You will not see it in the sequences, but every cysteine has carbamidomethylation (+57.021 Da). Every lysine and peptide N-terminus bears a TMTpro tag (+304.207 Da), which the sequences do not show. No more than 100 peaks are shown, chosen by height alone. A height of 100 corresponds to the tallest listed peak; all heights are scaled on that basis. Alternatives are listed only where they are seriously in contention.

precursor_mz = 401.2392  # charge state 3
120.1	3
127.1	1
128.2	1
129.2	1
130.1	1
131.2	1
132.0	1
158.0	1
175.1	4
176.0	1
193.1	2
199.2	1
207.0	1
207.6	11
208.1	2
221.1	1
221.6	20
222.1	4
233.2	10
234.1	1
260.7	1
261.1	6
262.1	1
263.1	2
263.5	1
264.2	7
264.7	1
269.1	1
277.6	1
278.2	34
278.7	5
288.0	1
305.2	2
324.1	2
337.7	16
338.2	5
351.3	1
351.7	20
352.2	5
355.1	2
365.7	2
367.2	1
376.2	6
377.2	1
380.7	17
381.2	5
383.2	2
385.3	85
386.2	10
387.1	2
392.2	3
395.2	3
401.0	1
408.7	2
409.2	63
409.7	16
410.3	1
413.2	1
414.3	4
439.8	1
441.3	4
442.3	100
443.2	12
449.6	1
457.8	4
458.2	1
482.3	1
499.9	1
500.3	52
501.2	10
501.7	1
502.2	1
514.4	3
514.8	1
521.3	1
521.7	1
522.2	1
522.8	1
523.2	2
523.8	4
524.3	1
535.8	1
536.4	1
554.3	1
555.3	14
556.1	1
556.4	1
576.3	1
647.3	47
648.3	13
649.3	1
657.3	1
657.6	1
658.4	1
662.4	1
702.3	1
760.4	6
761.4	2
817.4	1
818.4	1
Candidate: HLFDPLR (99%)
Mods: only the fixed ones
Bonds covered: 6 of 6
Taxon: Streptomyces formicae
Neutral mass: 1200.696 Da
Labelled peaks:
120.1	Imm-F
175.1	y1
193.1	y3^2
221.6	b1^2
278.2	b2^2
351.7	b3^2
380.7	y6^2
385.3	y3
386.2	y3 M+1
409.2	b4^2
414.3	a1
442.3	b1
443.2	b1 M+1
457.8	b5^2
500.3	y4
501.2	y4 M+1
514.4	b6^2
555.3	b2
647.3	y5
648.3	y5 M+1
760.4	y6
761.4	y6 M+1

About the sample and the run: Species: Streptomyces formicae. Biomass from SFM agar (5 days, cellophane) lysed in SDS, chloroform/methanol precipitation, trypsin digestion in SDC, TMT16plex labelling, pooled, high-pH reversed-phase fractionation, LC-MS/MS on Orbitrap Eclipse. Sample details: material: whole-cell biomass; medium: SFM agar; time: 5 days growth. Digestion protease: trypsin. For these measurements the instrument was Orbitrap Eclipse and fragmentation was done by CID. Fragment masses are of low resolution, good to about 0.5 m/z.